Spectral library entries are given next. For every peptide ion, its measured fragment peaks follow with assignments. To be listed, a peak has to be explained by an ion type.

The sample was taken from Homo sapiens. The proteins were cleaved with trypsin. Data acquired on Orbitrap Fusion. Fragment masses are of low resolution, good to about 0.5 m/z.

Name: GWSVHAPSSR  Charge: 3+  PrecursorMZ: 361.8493
(446.2 | 100) <y4>
(517.2 | 67) <y5>
(216.1 | 50) <a2>
(159.0 | 46) <immonium W>
(447.2 | 25) <y4 isotope>
(327.6 | 21) <y6^2>
(175.1 | 20) <y1>
(429.2 | 19) <y4-17>
(654.4 | 17) <y6>
(518.2 | 17) <y5 isotope>
(349.2 | 13) <y3>
(428.2 | 12) <y4-18>
(244.1 | 11) <b2>
(262.1 | 9) <y2>
(223.6 | 8) <y4^2>
(655.4 | 8) <y6 isotope>
(158.1 | 7) <y1-17>
(332.2 | 7) <y3-17>
Est. probability: 99%